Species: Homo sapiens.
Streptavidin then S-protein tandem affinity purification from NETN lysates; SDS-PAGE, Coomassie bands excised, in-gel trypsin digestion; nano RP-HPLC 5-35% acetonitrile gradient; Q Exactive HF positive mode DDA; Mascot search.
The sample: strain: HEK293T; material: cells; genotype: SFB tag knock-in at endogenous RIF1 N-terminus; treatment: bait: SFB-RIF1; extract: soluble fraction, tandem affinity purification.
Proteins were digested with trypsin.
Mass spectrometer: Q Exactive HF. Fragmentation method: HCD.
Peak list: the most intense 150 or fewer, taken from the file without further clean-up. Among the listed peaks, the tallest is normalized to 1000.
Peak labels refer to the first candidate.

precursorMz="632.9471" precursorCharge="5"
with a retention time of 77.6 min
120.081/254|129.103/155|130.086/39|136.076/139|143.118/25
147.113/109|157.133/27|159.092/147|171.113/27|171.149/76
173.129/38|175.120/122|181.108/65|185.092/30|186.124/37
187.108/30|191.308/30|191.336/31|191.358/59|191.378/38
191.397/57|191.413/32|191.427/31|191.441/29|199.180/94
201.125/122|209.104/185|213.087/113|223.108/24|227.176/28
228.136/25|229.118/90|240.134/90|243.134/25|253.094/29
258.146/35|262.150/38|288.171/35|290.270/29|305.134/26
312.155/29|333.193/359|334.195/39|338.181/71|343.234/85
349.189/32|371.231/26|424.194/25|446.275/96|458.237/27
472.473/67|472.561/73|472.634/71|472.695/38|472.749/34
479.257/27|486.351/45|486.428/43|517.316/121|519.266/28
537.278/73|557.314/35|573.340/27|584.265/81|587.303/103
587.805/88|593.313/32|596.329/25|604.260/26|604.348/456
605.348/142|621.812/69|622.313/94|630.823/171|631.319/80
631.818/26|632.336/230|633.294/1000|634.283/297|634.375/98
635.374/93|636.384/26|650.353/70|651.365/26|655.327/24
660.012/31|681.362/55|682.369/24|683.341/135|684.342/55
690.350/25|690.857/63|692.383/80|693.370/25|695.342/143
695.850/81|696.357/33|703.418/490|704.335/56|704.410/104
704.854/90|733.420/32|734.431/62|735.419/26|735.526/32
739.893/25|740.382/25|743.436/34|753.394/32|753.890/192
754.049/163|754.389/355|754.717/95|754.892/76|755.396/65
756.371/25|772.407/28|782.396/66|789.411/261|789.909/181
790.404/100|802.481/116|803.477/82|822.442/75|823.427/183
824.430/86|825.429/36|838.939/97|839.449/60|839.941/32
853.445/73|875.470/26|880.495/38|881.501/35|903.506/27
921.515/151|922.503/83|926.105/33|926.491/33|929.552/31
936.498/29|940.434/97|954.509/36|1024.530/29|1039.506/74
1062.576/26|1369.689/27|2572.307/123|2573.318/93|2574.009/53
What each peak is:
147.11 → y1
333.19 → y2
446.28 → y3
517.32 → y4
604.35 → y5
703.42 → y6
802.48 → y7
557.31 → y10^2
875.47 → y25^3
209.10 → b2
424.19 → b4
537.28 → b5
650.35 → b6
822.44 → b8
921.52 → b9
587.30 → b11^2
630.82 → b12^2
753.89 → b14^2
789.41 → b15^2
838.94 → b16^2
1024.53 → b20^2
754.05 → b22^3
129.10 → y1-H2O
130.09 → y1-NH3
305.13 → b3-H2O
519.27 → b5-H2O
903.51 → b9-H2O
621.81 → b12-H2O^2
622.31 → b12-NH3^2
695.34 → b13-H2O^2
922.50 → b18-H2O^2
181.11 → a2
143.12 → internal AV-CO
171.11 → internal AV
185.09 → internal PD-CO
186.12 → internal GK
187.11 → internal VS
199.18 → internal LI-CO
213.09 → internal PD
227.18 → internal LI
228.14 → internal AVG
240.13 → internal VSA-H2O
253.09 → internal HD
258.15 → internal VSA
312.16 → internal PDV
371.23 → internal VSAI
458.24 → internal SAIW
120.08 → imm F
159.09 → imm W
334.20 → y2+i
587.81 → b11^2+i
605.35 → y5+i
631.32 → b12^2+i
631.82 → b12^2+2i
695.85 → b13-H2O^2+i
696.36 → b13-H2O^2+2i
754.39 → b22^3+i
754.72 → b22^3+2i
789.91 → b15^2+i
803.48 → y7+i
Proposed peptide: HANTLITAVHDSFVAVGKDAPDVVVSAIWK [fairly high, 90%]
Modifications: none | Molecular formula: C144H226N38O42 | Calculated monoisotopic mass: 3159.6717 Da | Mass error: +8.7 ppm | From protein: Telomere-associated protein RIF1 (RIF1, Q5UIP0) | Residues: 474-503 | Taxon: Homo sapiens | Precursor neutral mass: 3159.699 Da | Residues whose order the peaks leave open: H1-A2, N3-T4, T7-A8, H10-D11, F13-V14, G17-A20, P21-D22